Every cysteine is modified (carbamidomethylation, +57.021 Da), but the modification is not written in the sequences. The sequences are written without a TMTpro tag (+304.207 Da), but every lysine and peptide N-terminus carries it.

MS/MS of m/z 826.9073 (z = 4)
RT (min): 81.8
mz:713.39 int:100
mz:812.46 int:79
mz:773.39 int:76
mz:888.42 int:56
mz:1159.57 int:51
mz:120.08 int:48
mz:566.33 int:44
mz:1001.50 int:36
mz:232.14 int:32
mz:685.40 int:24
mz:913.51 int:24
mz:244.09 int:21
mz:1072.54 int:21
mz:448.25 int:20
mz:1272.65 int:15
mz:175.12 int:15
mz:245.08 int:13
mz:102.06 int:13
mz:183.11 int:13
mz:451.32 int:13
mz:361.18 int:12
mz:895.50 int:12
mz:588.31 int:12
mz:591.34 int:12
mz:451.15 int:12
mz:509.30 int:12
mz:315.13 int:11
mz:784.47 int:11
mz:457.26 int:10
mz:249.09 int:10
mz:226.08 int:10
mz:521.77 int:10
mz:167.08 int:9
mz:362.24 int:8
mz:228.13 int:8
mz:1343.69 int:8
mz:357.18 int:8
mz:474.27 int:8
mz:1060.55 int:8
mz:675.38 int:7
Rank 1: GFGFVTM[Oxidation]SDVDELNEAISALDGQNLEGR
Conf.: 99%
Calculated mass: 3303.5890 Da | Explained intensity: 90% | Bonds covered: 19 of 27 | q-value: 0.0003 | Order taken from the database: S8-E15, G22-Q23
Annotated peaks:
102.06 → immonium E
120.08 → immonium F
175.12 → y1+
226.08 → int NE-H2O
228.13 → int LN
232.14 → y2+
244.09 → int NE
245.08 → int DE
249.09 → int TM[Oxidation]
315.13 → int NEA
357.18 → int ELN
361.18 → y3+
362.24 → b1+
451.15 → int TM[Oxidation]SD
474.27 → y4+
509.30 → b2+
566.33 → b3+
588.31 → y5+
685.40 → a4+
713.39 → b4+
773.39 → y7+
784.47 → a5+
812.46 → b5+
888.42 → y8+
895.50 → b6-H2O+
913.51 → b6+
1001.50 → y9+
1060.55 → b7+
1072.54 → y10+
1159.57 → y11+
1272.65 → y12+
1343.69 → y13+

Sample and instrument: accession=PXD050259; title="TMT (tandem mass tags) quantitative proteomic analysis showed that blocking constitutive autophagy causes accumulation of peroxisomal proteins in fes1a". This one is from Arabidopsis thaliana. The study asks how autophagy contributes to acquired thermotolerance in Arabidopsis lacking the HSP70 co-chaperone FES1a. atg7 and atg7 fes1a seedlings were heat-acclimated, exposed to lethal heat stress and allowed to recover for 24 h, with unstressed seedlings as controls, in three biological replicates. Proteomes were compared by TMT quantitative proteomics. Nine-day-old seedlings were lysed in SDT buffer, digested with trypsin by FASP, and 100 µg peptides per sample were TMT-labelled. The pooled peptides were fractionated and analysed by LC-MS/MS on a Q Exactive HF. The sample: material: seedlings; medium: MS solid medium. Proteins were cut into peptides with trypsin. Data were collected with HCD fragmentation on Q Exactive HF.